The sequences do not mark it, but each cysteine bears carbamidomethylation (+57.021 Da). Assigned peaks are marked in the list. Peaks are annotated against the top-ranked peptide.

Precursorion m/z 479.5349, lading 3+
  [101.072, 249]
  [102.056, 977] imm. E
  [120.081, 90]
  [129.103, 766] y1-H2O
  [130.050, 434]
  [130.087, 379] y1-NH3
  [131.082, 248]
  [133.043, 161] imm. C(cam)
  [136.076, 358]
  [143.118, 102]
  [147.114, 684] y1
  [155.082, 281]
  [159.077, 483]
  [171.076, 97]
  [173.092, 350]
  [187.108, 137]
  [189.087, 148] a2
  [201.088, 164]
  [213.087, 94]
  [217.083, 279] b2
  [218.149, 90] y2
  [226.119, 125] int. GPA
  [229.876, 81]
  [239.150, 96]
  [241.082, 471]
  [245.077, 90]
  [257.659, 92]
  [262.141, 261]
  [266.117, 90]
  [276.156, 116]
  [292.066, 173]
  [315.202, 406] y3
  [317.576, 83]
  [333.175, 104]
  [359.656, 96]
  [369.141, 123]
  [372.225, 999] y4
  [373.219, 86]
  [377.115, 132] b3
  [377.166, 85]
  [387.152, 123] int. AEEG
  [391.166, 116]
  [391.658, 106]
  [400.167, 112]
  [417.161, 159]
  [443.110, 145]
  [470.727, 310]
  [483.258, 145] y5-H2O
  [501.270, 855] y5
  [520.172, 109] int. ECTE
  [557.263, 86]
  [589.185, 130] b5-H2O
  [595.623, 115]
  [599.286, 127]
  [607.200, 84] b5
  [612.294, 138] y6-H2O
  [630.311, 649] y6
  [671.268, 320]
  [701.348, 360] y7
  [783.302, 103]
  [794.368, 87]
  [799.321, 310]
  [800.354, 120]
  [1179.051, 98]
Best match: SECTEEAEEGPAK
Estimated confidence: very strong, 99%
Could also be: none close
Precursor error: +3.9 ppm; Bond coverage: 10 of 12; Source protein: Nuclear receptor corepressor 2 (NCOR2, Q9Y618); Measured neutral mass: 1435.583 Da; Order not fixed by the main ion series: S1-E2, T4-E5

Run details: Taxonomy: Homo sapiens. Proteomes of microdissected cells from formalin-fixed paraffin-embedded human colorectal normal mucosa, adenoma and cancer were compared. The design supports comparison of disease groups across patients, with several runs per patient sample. Conditions of this sample: material: colorectal tissue, microdissected cells (FFPE); clinical group: adenoma. Digestion of the proteins employed trypsin. Fragmentation used: HCD.